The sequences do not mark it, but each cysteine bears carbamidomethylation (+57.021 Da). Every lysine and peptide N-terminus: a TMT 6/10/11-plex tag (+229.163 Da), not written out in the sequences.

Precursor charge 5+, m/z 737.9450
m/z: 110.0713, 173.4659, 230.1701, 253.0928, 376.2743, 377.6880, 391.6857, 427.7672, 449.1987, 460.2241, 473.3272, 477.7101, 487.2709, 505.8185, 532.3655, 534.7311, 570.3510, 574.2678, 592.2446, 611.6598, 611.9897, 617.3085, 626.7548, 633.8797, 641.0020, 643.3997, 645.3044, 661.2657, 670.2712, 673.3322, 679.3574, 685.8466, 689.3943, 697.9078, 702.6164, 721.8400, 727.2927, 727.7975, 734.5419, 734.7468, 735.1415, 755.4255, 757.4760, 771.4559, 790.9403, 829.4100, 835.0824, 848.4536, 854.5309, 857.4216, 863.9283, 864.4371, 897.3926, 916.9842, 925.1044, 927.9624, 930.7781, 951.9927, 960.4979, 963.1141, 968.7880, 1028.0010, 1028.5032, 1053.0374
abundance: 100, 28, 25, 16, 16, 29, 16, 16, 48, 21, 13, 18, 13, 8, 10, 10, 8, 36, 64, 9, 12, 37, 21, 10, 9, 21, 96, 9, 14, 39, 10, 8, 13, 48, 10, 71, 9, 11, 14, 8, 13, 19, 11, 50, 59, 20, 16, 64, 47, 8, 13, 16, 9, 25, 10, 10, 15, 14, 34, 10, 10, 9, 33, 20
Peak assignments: 376.2743: y1 +K; 532.3655: y3 +GV; 757.4760: y5 +PQ; 854.5309: y6 +P; 427.7672: y6²⁺; 505.8185: y7²⁺ +R; 633.8797: y9²⁺ +QQ; 697.9078: y10²⁺ +Q; 755.4255: y11²⁺ +D; 790.9403: y12²⁺ +A; 848.4536: y13²⁺ +D; 916.9842: y14²⁺ +H; 611.6598: y14³⁺; 960.4979: y15²⁺ +S; 1053.0374: y17²⁺ +GQ; 835.0824: y21³⁺; 968.7880: y26³⁺; 460.2241: b2 +DD; 574.2678: b3 +N; 645.3044: b4 +A; 391.6857: b5²⁺ +H; 897.3926: b6 +D; 449.1987: b6²⁺; 477.7101: b7²⁺ +G; 534.7311: b9²⁺ +GG; 592.2446: b10²⁺ +D; 626.7548: b11²⁺ +S[Dehydrated]; 670.2712: b12²⁺ +S; 727.2927: b13²⁺ +N; 702.6164: b19³⁺; 643.3997: y4-NH3; 689.3943: y10-NH3²⁺; 951.9927: y15-NH3²⁺; 661.2657: b12-H2O²⁺; 617.3085: a4; 734.5419: prec-NH3⁵⁺; 253.0928: HD internal; 110.0713: imm. H; 230.1701: tag ion; 611.9897: y14³⁺ iso1; 727.7975: b13²⁺ iso1; 734.7468: prec-NH3⁵⁺ iso1
Likeliest peptide: DDNAHDGGGDS[Dehydrated]SNQGQSHDADQQQRPPQGVK
Confidence: 0.80
Close rivals: DDNAHDGGGDSS[Dehydrated]NQGQSHDADQQQRPPQGVK, 0.10

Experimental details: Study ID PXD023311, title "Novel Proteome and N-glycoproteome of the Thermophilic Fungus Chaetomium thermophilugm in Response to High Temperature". The sample analysed here came from Thermochaetoides thermophila. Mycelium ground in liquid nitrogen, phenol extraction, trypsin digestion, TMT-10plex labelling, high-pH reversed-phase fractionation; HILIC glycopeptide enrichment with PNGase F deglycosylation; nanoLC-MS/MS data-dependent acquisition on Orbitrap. Sample details: strain: CGMCC 3.17990; material: mycelium; medium: CCM medium; time: 3 days growth; temperature: 30, 50 and 55 °C mixed in one TMT set; fraction: 1. Digest: trypsin. The spectra come from Q Exactive Plus, and fragmentation was by HCD.